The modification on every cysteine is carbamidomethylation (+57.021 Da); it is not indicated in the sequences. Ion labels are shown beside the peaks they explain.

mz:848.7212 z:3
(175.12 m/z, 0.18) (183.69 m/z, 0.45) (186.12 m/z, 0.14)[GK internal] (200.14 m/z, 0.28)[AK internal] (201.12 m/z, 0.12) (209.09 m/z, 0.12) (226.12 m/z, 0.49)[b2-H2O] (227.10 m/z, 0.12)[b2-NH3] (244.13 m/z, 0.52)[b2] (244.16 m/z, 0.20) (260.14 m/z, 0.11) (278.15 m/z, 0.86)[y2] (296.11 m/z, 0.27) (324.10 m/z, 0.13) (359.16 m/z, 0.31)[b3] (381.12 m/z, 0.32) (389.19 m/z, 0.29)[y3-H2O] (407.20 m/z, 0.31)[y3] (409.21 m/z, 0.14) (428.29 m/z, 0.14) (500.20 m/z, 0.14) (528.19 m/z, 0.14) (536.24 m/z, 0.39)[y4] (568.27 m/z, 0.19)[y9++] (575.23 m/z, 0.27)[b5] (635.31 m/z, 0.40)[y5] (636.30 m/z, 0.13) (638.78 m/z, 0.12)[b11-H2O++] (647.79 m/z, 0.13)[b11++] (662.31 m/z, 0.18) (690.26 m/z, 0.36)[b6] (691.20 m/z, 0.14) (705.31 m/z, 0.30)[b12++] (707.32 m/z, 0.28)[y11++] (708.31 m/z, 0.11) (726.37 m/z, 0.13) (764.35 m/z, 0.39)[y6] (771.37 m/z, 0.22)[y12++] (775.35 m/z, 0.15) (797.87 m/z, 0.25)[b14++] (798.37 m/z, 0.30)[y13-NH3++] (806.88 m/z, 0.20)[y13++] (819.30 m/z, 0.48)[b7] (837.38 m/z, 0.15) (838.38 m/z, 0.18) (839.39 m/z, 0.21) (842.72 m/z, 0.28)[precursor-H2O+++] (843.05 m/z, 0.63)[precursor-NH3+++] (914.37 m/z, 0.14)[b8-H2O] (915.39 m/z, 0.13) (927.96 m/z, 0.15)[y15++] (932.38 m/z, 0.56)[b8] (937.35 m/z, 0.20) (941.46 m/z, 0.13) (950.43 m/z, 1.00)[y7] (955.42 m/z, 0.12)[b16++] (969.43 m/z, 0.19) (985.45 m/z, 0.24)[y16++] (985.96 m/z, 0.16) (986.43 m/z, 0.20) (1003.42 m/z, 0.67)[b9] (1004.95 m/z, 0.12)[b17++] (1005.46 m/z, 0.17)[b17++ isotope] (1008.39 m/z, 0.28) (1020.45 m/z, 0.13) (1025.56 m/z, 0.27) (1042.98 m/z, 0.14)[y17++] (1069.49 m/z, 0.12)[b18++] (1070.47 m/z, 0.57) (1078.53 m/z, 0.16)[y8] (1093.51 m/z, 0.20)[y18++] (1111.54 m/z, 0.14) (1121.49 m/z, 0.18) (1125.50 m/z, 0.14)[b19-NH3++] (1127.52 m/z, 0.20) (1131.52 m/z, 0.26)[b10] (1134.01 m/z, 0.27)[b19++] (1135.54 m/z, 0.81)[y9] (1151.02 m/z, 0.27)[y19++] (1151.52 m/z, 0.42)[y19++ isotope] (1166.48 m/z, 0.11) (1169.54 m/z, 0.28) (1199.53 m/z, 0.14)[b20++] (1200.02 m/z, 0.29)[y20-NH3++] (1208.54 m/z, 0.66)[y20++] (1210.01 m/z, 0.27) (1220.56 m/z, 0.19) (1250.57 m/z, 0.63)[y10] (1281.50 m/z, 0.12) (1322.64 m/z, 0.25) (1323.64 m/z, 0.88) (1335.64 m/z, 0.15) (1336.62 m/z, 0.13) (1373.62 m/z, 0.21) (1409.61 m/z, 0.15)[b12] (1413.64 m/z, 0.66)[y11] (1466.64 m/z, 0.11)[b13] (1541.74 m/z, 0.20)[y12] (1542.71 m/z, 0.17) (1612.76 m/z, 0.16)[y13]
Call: KDDTDDEIAKYDGKWEVEEMK
ID confidence: confident
Modified residues: none | Molecular formula: C109H166N26O42S | Backbone bonds with an ion: 20 of 20 | Taxon: Homo sapiens | Measured neutral mass: 2543.142 Da | Residues the ladder does not order: none

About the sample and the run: The sample is from Homo sapiens. The digesting enzyme was trypsin. MS2 fragmentation method: HCD.